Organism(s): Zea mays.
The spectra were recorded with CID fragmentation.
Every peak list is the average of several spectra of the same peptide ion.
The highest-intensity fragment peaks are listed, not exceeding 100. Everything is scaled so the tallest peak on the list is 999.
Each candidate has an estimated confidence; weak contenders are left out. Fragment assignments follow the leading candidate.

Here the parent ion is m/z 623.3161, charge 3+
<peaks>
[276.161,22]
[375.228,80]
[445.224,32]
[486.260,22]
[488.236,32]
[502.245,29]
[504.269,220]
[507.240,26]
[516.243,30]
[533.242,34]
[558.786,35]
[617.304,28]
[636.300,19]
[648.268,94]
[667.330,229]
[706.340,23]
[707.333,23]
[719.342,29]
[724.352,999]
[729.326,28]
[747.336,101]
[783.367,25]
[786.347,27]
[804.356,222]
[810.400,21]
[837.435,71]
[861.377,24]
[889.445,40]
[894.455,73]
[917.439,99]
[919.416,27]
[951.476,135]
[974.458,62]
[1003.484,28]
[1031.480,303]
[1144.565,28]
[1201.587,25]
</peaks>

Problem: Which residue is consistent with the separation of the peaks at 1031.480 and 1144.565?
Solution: That is a gap of 113.085, so it matches leucine or isoleucine (L/I) (residue mass 113.084).

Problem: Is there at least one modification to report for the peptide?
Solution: The answer is no.

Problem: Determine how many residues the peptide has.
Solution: Residue count: 17.

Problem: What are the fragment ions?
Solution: y6 724.352, b10 1031.480, y5 667.330, b7 804.356, y4 504.269, y9 951.476, b6 747.336, b8 917.439, b5 648.268, y3 375.228, y8 894.455, y7 837.435, b9 974.458, a8 889.445, b4 533.242, b10²⁺ 516.243, a6 719.342, b11 1144.565, p-H2O³⁺ 617.304, b6-H2O 729.326, a10 1003.484, b7-H2O 786.347, b10-H2O²⁺ 507.240, b12 1201.587, y6-H2O 706.340, y4-H2O 486.260, y2 276.161, y15²⁺ 810.400

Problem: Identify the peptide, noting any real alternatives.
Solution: TFFHDVGLGGIGYEVTR
Confidence in the match: high
Also possible: none close

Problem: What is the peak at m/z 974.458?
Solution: The ion observed at m/z 974.458 is b9. It represents the first 9 residues (TFFHDVGLG), charge 1+.

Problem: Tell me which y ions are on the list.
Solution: y2, y3, y4, y5, y6, y7, y8, y9 and y15.

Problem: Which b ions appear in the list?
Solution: b4, b5, b6, b7, b8, b9, b10, b11 and b12.